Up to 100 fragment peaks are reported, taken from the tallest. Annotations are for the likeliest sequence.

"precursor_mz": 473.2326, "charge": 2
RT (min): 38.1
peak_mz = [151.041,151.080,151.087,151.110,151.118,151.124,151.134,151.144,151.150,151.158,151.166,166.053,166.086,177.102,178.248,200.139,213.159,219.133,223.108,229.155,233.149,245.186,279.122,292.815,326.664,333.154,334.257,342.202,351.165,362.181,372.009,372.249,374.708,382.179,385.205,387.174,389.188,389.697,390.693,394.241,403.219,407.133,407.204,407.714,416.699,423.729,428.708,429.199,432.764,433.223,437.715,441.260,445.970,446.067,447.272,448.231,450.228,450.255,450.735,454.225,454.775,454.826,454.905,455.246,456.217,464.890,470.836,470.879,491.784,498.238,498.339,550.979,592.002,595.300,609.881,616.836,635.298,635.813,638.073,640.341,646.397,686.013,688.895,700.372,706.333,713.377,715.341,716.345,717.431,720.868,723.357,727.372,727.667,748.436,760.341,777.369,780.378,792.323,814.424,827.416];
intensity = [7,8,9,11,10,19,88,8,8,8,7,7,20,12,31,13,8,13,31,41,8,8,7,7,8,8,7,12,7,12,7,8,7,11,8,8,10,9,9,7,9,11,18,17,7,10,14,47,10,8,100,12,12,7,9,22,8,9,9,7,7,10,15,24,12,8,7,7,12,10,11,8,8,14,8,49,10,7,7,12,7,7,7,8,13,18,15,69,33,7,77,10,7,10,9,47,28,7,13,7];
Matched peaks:
- 166.086: y1 +F
- 223.108: y2 +G
- 351.165: y3 +Q
- 498.238: y4 +F
- 635.298: y5 +H
- 706.333: y6 +A
- 777.369: y7 +A
- 389.188: y7^2
- 437.715: y8^2 +P
- 448.231: b5
- 595.300: b6 +F
- 723.357: b7 +Q
- 362.181: b7^2
- 780.378: b8 +G
- 390.693: b8^2
- 333.154: y3-18
- 760.341: y7-17
- 429.199: y8-17^2
- 151.087: b2-18
- 382.179: b8-17^2
Top candidate: APAAHFQGF - near certain, 99%
Precursor error: +0.2 ppm; Cleavages seen: 8 of 8; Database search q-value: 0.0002; From protein: Inositol polyphosphate 4-phosphatase type II (INPP4B, O15327); Organism: Homo sapiens; Precursor neutral mass: 944.451 Da; Residues the ladder does not order: none

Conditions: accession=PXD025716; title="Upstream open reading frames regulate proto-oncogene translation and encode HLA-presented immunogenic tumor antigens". The sample was sourced from Homo sapiens. Sample conditions: material: CD34-enriched hematopoietic progenitor cells from mobilized blood; clinical group: benign (no hematological malignancy); extract: HLA class I peptides (W6/32 immunoaffinity); method: nano-LC-MS/MS, Orbitrap Fusion Lumos, CID, positive. No digest: the peptides were measured without adding a protease. Spectra were acquired by CID fragmentation.